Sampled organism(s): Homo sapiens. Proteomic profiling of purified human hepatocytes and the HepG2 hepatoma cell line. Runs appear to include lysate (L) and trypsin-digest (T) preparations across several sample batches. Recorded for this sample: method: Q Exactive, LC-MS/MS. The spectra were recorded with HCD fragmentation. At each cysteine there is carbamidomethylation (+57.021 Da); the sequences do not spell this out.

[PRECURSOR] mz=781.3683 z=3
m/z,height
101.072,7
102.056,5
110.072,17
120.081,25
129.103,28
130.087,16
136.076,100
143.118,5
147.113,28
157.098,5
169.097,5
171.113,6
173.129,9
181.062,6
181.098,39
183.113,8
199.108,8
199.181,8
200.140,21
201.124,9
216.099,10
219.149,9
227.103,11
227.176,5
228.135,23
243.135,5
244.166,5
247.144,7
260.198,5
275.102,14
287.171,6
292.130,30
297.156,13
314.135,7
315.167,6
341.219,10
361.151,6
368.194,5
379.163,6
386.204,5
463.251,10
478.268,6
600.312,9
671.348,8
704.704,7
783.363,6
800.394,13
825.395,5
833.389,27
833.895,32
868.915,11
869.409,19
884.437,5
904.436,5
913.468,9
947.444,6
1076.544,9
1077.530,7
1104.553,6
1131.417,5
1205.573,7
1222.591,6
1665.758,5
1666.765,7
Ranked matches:
1. YQSAGVAPESFEYIEAHGTGTK (0.90)
Theoretical neutral mass: 2341.0863 Da
Protein: Fatty acid synthase (FASN, P49327)
Residues: 277-298
Species: Homo sapiens
Order not shown by the fragments: Y1-Q2, A4-V6, P8-F11, G18-T21
Annotation: 101.072 -> imm(Q), 102.056 -> imm(E), 110.072 -> imm(H), 120.081 -> imm(F), 129.103 -> y1-H2O, 130.087 -> y1-NH3, 136.076 -> imm(Y), 143.118 -> int(VA-CO), 147.113 -> y1, 157.098 -> int(GV), 169.097 -> int(AP), 171.113 -> int(VA), 199.108 -> int(PE-CO), 216.099 -> int(QS), 227.103 -> int(PE), 228.135 -> int(AGV), 243.135 -> int(IE), 275.102 -> b2-NH3, 287.171 -> y3-H2O, 292.130 -> b2, 314.135 -> int(PES), 315.167 -> int(SAGV), 361.151 -> b3-H2O, 379.163 -> b3, 463.251 -> y5, 600.312 -> y6, 671.348 -> y7, 783.363 -> y8-NH3, 800.394 -> y8, 833.389 -> y15^2, 833.895 -> y15^2 iso1, 868.915 -> y16^2, 869.409 -> y16^2 iso1, 913.468 -> y9, 1076.544 -> y10, 1205.573 -> y11, 1665.758 -> y15, 1666.765 -> y15 iso1